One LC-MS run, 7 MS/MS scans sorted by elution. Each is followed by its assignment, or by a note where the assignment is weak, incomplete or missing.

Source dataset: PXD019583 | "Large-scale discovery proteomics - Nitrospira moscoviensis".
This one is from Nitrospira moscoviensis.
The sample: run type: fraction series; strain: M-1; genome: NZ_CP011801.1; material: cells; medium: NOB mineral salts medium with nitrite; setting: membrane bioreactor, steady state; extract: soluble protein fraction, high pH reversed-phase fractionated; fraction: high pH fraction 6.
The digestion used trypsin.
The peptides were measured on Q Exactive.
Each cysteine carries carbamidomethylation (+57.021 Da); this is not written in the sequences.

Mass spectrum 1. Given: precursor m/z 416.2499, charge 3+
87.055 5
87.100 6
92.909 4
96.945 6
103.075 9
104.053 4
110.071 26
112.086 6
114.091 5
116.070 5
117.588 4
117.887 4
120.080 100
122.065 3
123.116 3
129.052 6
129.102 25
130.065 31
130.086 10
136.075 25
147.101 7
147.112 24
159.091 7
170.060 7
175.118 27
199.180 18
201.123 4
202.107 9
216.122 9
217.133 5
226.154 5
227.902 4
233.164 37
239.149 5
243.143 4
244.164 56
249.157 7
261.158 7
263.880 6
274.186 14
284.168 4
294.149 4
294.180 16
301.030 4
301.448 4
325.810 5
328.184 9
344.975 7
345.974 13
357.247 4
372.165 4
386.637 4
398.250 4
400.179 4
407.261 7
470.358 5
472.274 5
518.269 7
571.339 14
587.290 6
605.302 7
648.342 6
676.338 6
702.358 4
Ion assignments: none made
Proposed peptides: no reliable match

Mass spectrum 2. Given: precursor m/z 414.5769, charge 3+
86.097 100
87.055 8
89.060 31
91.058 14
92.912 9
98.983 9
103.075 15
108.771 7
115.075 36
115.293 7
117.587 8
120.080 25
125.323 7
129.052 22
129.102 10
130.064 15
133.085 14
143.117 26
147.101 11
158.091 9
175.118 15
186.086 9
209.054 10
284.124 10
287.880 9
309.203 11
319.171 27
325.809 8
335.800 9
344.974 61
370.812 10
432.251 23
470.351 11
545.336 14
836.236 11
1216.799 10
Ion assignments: 175.118 [y1] | 319.171 [y3] | 432.251 [y4] | 545.336 [y5] | 158.091 [y1-17] | 143.117 [a2] | 86.097 [immonium L/I] | 87.055 [immonium N]
Proposed peptides:
* GLNADLILLGSR, probability 90%

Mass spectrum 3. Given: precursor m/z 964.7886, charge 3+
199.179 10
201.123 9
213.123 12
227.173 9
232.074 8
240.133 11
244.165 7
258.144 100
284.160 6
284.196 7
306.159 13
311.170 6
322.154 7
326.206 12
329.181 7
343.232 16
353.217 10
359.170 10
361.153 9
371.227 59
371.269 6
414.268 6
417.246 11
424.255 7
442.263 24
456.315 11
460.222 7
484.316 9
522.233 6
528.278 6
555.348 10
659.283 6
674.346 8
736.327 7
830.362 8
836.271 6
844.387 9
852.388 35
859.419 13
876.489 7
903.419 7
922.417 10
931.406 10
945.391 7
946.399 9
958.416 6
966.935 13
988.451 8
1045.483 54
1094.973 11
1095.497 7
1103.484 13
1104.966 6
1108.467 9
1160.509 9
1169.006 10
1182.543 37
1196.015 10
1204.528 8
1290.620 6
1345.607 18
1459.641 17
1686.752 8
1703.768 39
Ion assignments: none made
Proposed peptides: unknown

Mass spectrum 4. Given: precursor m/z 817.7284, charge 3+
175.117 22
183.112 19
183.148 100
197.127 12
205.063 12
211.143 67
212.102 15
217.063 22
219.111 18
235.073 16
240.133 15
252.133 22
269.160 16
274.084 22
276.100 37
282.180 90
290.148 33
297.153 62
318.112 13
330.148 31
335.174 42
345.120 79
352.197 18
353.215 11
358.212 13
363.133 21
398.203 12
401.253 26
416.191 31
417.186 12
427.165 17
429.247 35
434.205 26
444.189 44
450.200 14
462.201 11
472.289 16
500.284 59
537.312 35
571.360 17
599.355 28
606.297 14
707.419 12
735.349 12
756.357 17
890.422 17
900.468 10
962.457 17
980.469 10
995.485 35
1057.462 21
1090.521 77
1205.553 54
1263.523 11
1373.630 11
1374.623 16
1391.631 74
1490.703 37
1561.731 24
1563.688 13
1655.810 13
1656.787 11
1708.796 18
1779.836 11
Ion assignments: none made
Proposed peptides: no peptide assigned

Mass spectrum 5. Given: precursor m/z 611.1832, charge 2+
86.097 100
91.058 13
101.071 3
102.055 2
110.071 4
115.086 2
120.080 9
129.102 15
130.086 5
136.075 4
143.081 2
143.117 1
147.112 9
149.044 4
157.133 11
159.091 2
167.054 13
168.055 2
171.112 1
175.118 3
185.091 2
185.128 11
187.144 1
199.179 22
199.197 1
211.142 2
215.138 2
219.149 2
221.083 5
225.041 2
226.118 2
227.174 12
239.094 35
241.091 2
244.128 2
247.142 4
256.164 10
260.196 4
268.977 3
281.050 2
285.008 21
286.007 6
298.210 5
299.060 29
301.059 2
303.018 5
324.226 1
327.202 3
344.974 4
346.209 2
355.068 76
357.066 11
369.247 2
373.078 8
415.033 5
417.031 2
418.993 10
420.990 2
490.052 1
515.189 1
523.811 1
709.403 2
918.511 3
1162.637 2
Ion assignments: none made
Proposed peptides: no peptide assigned

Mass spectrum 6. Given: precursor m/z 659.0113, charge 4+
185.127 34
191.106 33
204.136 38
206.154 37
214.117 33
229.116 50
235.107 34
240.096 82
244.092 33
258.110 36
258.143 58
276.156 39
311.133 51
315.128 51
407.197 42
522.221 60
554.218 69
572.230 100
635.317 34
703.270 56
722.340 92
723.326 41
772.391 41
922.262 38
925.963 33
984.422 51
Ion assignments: none made
Proposed peptides: unknown

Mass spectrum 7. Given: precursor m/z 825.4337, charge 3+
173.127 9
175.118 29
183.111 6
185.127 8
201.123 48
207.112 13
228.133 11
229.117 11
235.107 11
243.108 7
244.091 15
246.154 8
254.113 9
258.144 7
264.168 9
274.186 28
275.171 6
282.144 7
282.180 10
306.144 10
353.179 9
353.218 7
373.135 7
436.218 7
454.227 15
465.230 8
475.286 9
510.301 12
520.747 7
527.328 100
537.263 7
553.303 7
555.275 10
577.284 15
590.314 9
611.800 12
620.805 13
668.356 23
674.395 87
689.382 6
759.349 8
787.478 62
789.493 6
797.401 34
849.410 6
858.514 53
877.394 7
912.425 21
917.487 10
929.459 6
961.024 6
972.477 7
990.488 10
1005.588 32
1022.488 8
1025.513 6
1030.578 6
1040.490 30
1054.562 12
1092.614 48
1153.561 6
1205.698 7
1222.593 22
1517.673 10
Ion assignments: none made
Proposed peptides: no peptide assigned
Several fragments fit a peptide of similar m/z: TGGSEGIGFAIPSSIALDIVDSLQK (3+, m/z 825.77): 275.171 [y2] | 475.286 [y4] | 590.314 [y5] | 689.382 [y6] | 990.488 [b11] | 1030.578 [y9]